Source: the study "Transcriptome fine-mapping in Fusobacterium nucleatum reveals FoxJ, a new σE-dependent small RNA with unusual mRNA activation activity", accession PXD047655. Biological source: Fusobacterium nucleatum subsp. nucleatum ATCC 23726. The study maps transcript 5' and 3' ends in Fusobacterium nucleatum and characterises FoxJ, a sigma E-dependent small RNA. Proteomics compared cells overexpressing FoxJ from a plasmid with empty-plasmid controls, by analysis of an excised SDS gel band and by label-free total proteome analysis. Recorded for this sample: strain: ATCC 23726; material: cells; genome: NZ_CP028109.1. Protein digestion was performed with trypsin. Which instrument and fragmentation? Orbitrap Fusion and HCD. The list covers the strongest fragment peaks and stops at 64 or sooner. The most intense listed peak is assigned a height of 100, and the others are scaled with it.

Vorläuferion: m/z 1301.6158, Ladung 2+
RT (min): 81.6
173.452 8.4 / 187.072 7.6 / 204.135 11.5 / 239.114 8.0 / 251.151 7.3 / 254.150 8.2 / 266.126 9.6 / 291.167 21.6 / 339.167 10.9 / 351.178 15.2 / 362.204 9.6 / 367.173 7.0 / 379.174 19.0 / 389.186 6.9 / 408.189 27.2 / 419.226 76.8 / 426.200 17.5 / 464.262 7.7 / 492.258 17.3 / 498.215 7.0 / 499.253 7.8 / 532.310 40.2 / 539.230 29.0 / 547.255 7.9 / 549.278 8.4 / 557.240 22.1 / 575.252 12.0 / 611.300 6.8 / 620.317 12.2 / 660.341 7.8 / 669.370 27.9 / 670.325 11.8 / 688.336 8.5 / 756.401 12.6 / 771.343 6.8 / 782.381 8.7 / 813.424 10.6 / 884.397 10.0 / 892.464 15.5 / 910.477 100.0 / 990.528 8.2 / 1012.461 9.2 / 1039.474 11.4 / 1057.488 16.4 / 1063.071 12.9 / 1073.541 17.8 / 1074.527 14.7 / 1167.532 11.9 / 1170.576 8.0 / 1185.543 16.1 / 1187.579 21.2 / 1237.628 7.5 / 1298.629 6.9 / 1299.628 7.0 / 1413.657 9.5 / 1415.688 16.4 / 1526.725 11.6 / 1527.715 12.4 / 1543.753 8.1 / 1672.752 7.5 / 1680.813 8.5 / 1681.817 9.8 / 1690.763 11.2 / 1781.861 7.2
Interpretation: EGIGSMVM[+15.9949]THQIDNYPGSHIGASGK - 90%
Chemical formula: C109H172N32O38S2
Monoisotopic mass: 2601.1952 Da
Error: +8.4 ppm
Intensity explained: 64%
Bonds covered: 17 of 24
From protein: NAD(P)/FAD-dependent oxidoreductase (DNF10_00755, A0A323U3S1)
Organism: Fusobacterium nucleatum
Neutral mass: 2601.217 Da
Residues whose order the peaks leave open: E1-G2, I3-M6, V7-M8, I12-D13, G24-K25
Matched peaks: y(10) = 910.48, y(5) = 419.23, y(6) = 532.31, y(7) = 669.37, b(6)-H2O = 557.24, y(3) = 291.17, y(12) = 1187.58, int(PGSH) = 379.17, y(11) = 1073.54, b(5)-H2O = 426.20, int(PGSHI) = 492.26, y(14) = 1415.69, y(10)-H2O = 892.46, y(8) = 756.40, y(15)-NH3 M+1 = 1527.72, b(6) = 575.25, y(15)-NH3 = 1526.73, y(2) = 204.14, b(4)-H2O = 339.17, y(9) = 813.42, y(16) M+1 = 1681.82, int(HQ) = 266.13, y(4) = 362.20, y(16) = 1680.81, int(PGSHIG) = 549.28, y(15) = 1543.75, int(TH) = 239.11, a(6) = 547.26, b(2) = 187.07, int(HI) = 251.15, y(17) = 1781.86, int(THQ) = 367.17, int(IGSM) = 389.19